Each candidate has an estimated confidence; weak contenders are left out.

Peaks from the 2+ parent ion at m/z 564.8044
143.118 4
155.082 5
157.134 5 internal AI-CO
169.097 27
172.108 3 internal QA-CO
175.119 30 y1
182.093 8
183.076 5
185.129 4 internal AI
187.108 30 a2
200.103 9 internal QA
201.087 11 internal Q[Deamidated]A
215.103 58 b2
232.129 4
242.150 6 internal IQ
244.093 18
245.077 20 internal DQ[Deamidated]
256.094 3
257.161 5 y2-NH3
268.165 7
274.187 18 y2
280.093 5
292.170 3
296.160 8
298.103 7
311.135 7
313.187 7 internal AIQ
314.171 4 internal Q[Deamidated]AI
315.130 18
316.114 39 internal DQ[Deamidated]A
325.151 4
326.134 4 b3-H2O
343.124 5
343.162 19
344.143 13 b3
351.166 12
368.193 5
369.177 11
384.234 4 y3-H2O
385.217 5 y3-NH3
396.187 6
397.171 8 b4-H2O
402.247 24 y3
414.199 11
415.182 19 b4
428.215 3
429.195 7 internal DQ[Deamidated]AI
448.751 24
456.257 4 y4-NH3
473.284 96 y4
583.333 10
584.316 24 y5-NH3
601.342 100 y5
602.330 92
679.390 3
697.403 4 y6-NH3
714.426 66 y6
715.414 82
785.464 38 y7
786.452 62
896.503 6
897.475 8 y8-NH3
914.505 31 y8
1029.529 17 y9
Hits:
#1 VDQ[Deamidated]AIQAQVR | 0.80
#2 VDQAIQ[Deamidated]AQVR | 0.20
These differ only in where the modification sits.
Protein: Syntenin-2 (SDCBP2, Q9H190) | Protein's organism: Homo sapiens

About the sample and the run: Taxon: Homo sapiens. Digestion enzyme: trypsin. Fragmentation type: HCD.